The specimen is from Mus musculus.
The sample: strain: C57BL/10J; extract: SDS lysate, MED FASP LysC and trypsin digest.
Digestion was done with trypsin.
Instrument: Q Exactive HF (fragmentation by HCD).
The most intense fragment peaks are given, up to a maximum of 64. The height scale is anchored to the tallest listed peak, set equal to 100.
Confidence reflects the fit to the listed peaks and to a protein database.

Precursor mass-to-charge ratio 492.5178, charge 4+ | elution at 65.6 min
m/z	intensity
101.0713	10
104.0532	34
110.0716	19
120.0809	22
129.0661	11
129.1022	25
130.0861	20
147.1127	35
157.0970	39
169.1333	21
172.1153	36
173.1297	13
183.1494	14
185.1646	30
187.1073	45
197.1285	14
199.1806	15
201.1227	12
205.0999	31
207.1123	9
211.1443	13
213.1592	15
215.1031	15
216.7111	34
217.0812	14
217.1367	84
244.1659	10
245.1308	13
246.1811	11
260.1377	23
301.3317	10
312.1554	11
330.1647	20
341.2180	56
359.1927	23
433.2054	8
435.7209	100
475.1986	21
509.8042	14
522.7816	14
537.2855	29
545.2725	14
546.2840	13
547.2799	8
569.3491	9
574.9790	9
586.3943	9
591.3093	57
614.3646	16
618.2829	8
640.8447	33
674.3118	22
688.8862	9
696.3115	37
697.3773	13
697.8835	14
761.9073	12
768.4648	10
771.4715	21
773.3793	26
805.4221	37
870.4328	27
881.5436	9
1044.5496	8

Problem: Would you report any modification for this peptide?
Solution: No reportable modification.

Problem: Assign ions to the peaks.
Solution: y1 +K (147.1127) | y7 (547.2799) | y11 (1044.5496) | y11^2 (522.7816) | y12^2 +H (591.3093) | y13^2 +V (640.8447) | y14^2 +L (697.3773) | y15^2 +E (761.9073) | y16^2 +S (805.4221) | y16^3 (537.2855) | y17^3 +I (574.9790) | b2 +MI (245.1308) | y1-H2O (129.1022) | y1-NH3 (130.0861) | y2-NH3 (201.1227) | a2 (217.1367) | internal ISE-H2O (312.1554) | internal ISE (330.1647) | immonium M (104.0532) | immonium H (110.0716) | y14^2 M+1 (697.8835)

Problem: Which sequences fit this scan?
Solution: MIISELVHNNLRGASGGAK, probability 0.99

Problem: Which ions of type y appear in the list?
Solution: y1, y7, y11, y12, y13, y14, y15, y16 and y17.